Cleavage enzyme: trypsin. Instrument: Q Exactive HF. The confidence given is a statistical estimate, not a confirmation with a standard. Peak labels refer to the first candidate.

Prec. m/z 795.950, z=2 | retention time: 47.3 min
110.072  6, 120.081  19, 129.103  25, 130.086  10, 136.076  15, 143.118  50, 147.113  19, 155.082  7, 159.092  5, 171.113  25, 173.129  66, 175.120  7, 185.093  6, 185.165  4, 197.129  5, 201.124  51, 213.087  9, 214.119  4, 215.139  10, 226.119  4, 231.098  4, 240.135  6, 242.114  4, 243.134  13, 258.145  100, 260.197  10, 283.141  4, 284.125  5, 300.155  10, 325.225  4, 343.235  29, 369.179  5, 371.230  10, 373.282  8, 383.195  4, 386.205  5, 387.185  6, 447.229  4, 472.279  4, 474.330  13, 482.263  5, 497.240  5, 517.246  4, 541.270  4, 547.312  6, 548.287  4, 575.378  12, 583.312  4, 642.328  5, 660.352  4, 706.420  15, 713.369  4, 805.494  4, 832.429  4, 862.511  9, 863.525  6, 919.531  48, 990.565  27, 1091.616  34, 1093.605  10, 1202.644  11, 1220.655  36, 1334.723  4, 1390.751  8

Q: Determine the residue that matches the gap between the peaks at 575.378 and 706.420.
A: Taking the difference yields 131.042, in agreement with methionine (M), residue mass 131.040.

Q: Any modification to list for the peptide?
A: No, none to report.

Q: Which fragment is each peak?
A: 147.113 -> y1, 260.197 -> y2, 373.282 -> y3, 474.330 -> y4, 575.378 -> y5, 706.420 -> y6, 805.494 -> y7, 862.511 -> y8, 919.531 -> y9, 990.565 -> y10, 1091.616 -> y11, 1220.655 -> y12, 201.124 -> b2, 258.145 -> b3, 371.230 -> b4, 129.103 -> y1-H2O, 130.086 -> y1-NH3, 1202.644 -> y12-H2O, 240.135 -> b3-H2O, 482.263 -> b5-H2O, 583.312 -> b6-H2O, 173.129 -> a2, 343.235 -> a4, 143.118 -> internal-LG-CO, 171.113 -> internal-LG, 197.129 -> internal-TL-H2O, 213.087 -> internal-ET-H2O, 214.119 -> internal-GGV, 215.139 -> internal-TL, 231.098 -> internal-ET, 243.134 -> internal-IE, 300.155 -> internal-GIE, 447.229 -> internal-MTTL

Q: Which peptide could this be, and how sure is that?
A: SLGIETAGGVMTTLIK
P(correct): 99%